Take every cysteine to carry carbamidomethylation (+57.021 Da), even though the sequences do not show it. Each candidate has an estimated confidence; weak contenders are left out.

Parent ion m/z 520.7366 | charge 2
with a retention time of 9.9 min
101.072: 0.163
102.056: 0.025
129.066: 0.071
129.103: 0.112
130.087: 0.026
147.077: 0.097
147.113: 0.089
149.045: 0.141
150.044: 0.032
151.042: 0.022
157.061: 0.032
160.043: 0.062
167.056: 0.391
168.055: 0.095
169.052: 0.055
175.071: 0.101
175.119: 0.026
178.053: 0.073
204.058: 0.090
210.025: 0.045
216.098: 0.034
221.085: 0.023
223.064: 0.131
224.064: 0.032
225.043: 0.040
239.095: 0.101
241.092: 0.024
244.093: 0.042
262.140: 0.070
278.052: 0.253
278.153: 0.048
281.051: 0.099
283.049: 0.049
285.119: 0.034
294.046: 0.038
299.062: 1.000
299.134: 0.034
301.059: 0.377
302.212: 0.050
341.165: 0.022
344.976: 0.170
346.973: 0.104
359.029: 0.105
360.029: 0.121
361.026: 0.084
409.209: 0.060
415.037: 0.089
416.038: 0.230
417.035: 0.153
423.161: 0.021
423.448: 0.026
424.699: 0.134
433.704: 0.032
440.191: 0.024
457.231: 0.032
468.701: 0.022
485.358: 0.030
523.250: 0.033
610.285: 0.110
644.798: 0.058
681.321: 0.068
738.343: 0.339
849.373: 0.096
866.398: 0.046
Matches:
1. SSQGASNFDK: 99%
Modified residues: none
Calculated monoisotopic mass: 1039.4571 Da
Share of listed intensity explained: 26%
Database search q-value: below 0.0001
From protein: Wings apart-like protein homolog (WAPL, Q7Z5K2)
Organism: Homo sapiens
Order not fixed by the main ion series: none
Labelled peaks: Imm-Q 101.072 | y1-H2O+ 129.103 | y1-NH3+ 130.087 | a2+ 147.077 | y1+ 147.113 | b2-H2O+ 157.061 | b2+ 175.071 | internal GAS 216.098 | y2+ 262.140 | b3-H2O+ 285.119 | y6++ 341.165 | y3+ 409.209 | y8-H2O++ 424.699 | y8++ 433.704 | y4+ 523.250 | y5+ 610.285 | y6+ 681.321 | y7+ 738.343 | y8-NH3+ 849.373 | y8+ 866.398

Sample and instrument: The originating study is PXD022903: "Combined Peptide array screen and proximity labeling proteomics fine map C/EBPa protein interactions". The sample comes from Homo sapiens. Conditions of this sample: strain: NB4; material: cells; extract: neutravidin pulldown of biotinylated proteins; method: BioID, label-free DDA, Q Exactive HF-X. Enzyme used for proteolysis: trypsin. The spectra were recorded with HCD fragmentation.